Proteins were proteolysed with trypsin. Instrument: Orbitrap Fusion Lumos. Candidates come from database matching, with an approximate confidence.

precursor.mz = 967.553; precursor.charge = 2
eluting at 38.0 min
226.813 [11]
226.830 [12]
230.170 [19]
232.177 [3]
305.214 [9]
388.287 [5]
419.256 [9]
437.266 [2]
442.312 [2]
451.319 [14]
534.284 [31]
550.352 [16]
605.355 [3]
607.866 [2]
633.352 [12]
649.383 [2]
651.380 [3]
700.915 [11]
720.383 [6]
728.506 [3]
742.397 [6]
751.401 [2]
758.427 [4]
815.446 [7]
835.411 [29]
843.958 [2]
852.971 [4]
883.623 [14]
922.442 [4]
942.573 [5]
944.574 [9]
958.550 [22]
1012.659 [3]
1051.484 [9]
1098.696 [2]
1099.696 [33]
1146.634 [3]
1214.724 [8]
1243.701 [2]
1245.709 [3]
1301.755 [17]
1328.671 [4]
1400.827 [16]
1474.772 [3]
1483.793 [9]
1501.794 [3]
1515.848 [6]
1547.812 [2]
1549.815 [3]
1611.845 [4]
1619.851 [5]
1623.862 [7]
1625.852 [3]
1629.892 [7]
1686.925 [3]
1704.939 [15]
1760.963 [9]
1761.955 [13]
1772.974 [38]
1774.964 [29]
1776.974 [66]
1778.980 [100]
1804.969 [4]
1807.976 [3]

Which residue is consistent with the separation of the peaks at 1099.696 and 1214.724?
A difference of 115.028 is observed; it matches aspartate (D), residue mass 115.027.

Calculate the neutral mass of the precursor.
Result 1933.091 Da; calc: (m/z − 1.00728) × 2.

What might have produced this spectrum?
(+304.21)-NDVSDSEK(+304.21)K(+304.21) [99%]

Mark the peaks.
1099.696 is y4+, 534.284 is b2+, 835.411 is b5+, 958.550 is prec-H2O++, 1301.755 is y6+, 550.352 is y4++, 1400.827 is y7+, 451.319 is y1+, 883.623 is y2+, 633.352 is b3+, 700.915 is y7++, 1483.793 is b8+, 419.256 is b1+, 305.214 is whole tag, 1051.484 is b7+, 1214.724 is y5+, 1515.848 is y8+, 742.397 is b8++, 720.383 is b4+, 758.427 is y8++, 922.442 is b6+, 1012.659 is y3+, 605.355 is a3+, 651.380 is y6++, 607.866 is y5++, 649.383 is internal SEK(+304.21)

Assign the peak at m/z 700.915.
The peak at m/z 700.915 belongs to y7++, i.e. the last 7 residues (VSDSEKK), charge 2+.